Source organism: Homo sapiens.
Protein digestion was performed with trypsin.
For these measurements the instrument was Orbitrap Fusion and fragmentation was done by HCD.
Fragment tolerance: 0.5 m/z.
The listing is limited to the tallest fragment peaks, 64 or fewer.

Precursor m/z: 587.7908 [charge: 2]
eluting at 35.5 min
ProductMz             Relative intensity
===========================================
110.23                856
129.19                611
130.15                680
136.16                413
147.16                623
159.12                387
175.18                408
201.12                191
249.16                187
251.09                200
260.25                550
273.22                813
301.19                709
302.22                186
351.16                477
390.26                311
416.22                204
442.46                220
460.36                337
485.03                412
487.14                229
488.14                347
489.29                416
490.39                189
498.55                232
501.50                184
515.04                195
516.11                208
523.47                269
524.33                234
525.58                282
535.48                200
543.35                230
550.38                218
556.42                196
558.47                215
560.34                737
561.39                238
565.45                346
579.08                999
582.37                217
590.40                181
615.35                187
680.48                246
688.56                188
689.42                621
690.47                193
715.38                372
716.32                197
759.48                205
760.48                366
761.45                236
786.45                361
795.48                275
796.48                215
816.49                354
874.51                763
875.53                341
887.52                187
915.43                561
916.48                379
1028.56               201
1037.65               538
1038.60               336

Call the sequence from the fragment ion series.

Since the precursor at m/z 587.7908 has charge 2+, its neutral mass is 1173.567 Da.

Starting from water plus a proton (19.018), the y series reads from the C-terminus:
y1 147.16: +128.14 = K/Q
y2 260.25: +113.09 = L/I
y4 460.36: +200.11 = possibly A + E, or C + P, or L/I + S, or T + V (order not shown)
y6 688.56: +228.20 = possibly D + L/I, or E + V, or M + P, or N + N (order not shown)
y7 759.48: +70.92 = A
y8 874.51: +115.03 = D
y9 1037.65: +163.14 = Y
Subtracting the last y ion from MH+: 136.92 = H

b-ion ladder, read starting at the N-terminus, from a single proton (1.007):
b2 301.19: +300.18 = possibly H + Y, or N + W (order not shown)
b3 416.22: +115.03 = D
b4 487.14: +70.92 = A
b6 715.38: +228.24 = possibly D + L/I, or E + V, or M + P, or N + N (order not shown)
b7 786.45: +71.07 = A
b8 915.43: +128.98 = E
b9 1028.56: +113.13 = L/I
From the last b ion to the whole peptide (MH+ - H2O): 128.00 = K/Q

Result: HYDA[228.24]AEL(K/Q), incomplete where a mass is shown. Any L could be I.

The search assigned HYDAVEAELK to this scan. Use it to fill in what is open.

VE weighs 228.111, for the gap of 228.24.
Peptide mass: 1173.567 Da (calculated).

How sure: 99%
Identified fragments: 147.16 (y1), 260.25 (y2), 460.36 (y4), 688.56 (y6), 759.48 (y7), 874.51 (y8), 1037.65 (y9), 301.19 (b2), 416.22 (b3), 487.14 (b4), 715.38 (b6), 786.45 (b7), 915.43 (b8), 1028.56 (b9), 129.19 (y1-H2O), 273.22 (a2), 579.08 (parent-H2O++), 136.16 (immonium Y), 716.32 (b6 isotope), 875.53 (y8 isotope), 916.48 (b8 isotope), 1038.60 (y9 isotope)